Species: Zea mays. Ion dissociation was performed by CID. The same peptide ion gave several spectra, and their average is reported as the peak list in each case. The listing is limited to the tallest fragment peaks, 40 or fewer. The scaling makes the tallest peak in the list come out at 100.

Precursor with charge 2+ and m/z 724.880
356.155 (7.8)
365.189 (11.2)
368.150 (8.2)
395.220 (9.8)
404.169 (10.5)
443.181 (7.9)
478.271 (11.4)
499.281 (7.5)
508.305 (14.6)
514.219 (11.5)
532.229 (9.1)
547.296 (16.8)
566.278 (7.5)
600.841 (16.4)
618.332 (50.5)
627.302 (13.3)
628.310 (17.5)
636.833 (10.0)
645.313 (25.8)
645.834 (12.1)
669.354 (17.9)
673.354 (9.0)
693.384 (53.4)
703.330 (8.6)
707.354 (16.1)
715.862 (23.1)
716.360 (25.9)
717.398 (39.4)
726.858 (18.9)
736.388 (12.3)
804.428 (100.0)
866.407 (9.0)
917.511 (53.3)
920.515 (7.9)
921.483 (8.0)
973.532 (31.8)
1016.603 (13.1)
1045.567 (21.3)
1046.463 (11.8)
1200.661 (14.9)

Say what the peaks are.
547.296 y4, 618.332 y5 +A, 717.398 y6 +V, 804.428 y7 +S, 917.511 y8 +L, 1045.567 y9 +Q, 645.834 y12²⁺ +SGT, 404.169 b5, 532.229 b6 +Q, 645.313 b7 +L, 636.833 y12-H2O²⁺, 514.219 b6-H2O, 627.302 b7-H2O, 715.862 precursor-H2O²⁺, 716.360 precursor-NH3²⁺

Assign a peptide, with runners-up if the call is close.
ASSGTQLSVAC(cam)VLR (secure, 99%)

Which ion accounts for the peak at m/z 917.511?
The peak at m/z 917.511 is y8: the last 8 residues (LSVACVLR), charge 1+.

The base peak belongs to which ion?
The peak at m/z 804.428 is y7: the last 7 residues (SVACVLR), charge 1+.